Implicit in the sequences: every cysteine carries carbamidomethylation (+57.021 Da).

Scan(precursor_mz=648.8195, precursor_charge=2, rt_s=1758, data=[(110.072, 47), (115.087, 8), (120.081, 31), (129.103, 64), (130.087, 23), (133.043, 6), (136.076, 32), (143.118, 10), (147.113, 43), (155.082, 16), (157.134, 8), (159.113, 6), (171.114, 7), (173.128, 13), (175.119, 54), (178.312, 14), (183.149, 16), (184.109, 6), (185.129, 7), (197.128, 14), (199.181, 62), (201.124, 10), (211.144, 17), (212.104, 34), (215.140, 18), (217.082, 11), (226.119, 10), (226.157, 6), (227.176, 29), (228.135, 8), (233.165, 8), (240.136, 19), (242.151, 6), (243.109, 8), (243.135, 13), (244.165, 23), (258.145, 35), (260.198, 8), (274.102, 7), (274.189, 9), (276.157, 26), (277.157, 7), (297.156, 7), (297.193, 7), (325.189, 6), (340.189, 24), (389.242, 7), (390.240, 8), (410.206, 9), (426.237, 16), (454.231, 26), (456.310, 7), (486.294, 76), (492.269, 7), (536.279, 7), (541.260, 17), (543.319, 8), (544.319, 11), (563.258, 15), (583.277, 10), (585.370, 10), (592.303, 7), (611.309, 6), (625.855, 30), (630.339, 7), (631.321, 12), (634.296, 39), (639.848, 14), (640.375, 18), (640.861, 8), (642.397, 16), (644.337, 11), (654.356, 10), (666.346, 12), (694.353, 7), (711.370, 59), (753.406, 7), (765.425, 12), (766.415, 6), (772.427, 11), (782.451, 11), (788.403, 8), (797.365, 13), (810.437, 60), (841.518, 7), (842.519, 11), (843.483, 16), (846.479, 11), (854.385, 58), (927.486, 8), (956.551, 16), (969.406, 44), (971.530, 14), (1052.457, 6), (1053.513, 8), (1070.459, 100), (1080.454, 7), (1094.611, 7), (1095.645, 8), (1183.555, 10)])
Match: LLTDGYACEVR (near certain)
Modified residues: only the fixed ones; Elemental formula: C55H89N15O19S; Intensity explained: 27%; Bonds covered: 9 of 10
Fragment assignments: 133.043: C(cam) immonium, 136.076: Y immonium, 175.119: y1, 199.181: a2, 227.176: b2, 274.102: int. TDG, 274.189: y2, 563.258: y4, 583.277: y10-H2O++, 634.296: y5, 797.365: y6, 854.385: y7, 969.406: y8, 1052.457: y9-H2O, 1070.459: y9, 1183.555: y10

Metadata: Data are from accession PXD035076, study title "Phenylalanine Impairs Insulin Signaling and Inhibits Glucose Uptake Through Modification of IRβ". Species: Homo sapiens. Sample conditions: strain: HepG2; material: cells; genotype: ectopic expression of FLAG-tagged insulin receptor; extract: anti-FLAG immunoprecipitation of insulin receptor, on-bead trypsin digest. Proteins were subjected to digestion with trypsin. Instrument: Orbitrap Fusion Lumos, HCD.